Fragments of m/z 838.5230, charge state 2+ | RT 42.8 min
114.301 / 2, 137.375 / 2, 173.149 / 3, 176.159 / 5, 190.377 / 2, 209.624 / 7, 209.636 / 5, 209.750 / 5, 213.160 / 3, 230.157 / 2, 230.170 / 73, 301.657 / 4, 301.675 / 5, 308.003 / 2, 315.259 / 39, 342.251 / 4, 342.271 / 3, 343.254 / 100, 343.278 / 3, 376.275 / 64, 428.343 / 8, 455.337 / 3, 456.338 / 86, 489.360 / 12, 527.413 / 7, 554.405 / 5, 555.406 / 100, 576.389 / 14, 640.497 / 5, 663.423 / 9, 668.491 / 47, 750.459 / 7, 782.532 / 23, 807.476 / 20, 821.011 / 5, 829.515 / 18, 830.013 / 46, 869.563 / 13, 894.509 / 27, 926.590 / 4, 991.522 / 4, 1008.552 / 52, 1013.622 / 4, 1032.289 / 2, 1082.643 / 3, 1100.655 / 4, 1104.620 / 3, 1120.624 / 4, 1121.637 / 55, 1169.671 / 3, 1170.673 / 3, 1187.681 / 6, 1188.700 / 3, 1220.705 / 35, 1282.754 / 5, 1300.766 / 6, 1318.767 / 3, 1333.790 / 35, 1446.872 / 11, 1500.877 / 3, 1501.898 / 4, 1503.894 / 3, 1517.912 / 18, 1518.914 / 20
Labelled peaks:
376.275: y1 +K(+229.16)
489.360: y2 +I
576.389: y3 +S
663.423: y4 +S
750.459: y5 +S
807.476: y6 +G
894.509: y7 +S
1008.552: y8 +N
1121.637: y9 +I
1220.705: y10 +V
1333.790: y11 +L
343.254: b1 +(+229.16)-I
456.338: b2 +L
555.406: b3 +V
668.491: b4 +I
782.532: b5 +N
869.563: b6 +S
926.590: b7 +G
1013.622: b8 +S
1100.655: b9 +S
1187.681: b10 +S
1300.766: b11 +I
991.522: y8-NH3
1082.643: b9-H2O
1169.671: b10-H2O
1282.754: b11-H2O
315.259: a1
428.343: a2
527.413: a3
640.497: a4
829.515: precursor-H2O++
830.013: precursor-NH3++
213.160: int LV
230.170: whole tag
1170.673: b10-H2O 13C
Possible identities:
- (+229.16)-ILVINSGSSSIK(+229.16) 99%
Elemental formula: C69[13C]8H136N16[15N]2O22 | Precursor error: +1.7 ppm | Cleavages seen: 11 of 11 | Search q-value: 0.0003 | From protein: Acetate kinase (ackA, A0A6P1ZHA9) | Protein positions: 3-14 | Measured neutral mass: 1675.031 Da | Order taken from the database: none

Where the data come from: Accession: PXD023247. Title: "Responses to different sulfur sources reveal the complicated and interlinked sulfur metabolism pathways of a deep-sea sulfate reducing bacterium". Organism(s): Oceanidesulfovibrio marinus. Proteolysis: trypsin. Acquisition details: instrument Q Exactive Plus, fragmentation HCD.